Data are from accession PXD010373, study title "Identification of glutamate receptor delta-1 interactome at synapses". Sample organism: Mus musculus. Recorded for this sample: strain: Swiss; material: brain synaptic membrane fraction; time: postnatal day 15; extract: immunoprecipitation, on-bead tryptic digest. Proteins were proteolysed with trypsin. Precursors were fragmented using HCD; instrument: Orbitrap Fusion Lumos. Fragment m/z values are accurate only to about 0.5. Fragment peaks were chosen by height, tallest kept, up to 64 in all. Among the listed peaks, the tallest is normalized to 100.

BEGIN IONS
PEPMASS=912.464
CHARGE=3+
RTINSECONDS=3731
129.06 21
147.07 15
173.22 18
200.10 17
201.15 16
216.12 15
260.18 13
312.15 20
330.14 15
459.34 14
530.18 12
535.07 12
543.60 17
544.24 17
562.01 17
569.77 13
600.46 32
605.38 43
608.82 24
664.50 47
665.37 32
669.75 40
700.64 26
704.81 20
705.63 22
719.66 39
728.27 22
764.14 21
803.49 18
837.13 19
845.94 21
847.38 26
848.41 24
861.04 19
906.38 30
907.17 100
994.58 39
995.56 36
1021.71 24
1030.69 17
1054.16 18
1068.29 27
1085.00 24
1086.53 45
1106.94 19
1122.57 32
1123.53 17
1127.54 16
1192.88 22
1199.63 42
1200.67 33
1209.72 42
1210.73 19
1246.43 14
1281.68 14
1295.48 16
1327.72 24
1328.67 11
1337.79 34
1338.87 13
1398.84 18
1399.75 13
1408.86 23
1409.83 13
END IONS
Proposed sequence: LSELDDRADALQAGASQFETSAAKLK - 99%
PTMs: none | Chemical formula: C116H191N33O43 | Calculated mass: 2734.3774 Da | Backbone bonds with an ion: 15 of 25 | Residues the ladder does not order: L1-S2, L4-D9, E19-A22, A23-K24
Peak identities:
147.07	y1
260.18	y2
459.34	y4
847.38	y8
994.58	y9
1122.57	y10
562.01	y10++
1209.72	y11
605.38	y11++
1337.79	y13
669.75	y13++
1408.86	y14
704.81	y14++
861.04	y17++
845.94	y24+++
330.14	b3
1086.53	b10
1199.63	b11
600.46	b11++
1327.72	b12
664.50	b12++
1398.84	b13
728.27	b14++
764.14	b15++
1295.48	b25++
129.06	y1-H2O
312.15	b3-H2O
173.22	a2
906.38	parent-H2O+++
1123.53	y10 iso1
1200.67	b11 iso1
1210.73	y11 iso1
1328.67	b12 iso1
1338.87	y13 iso1
1399.75	b13 iso1
1409.83	y14 iso1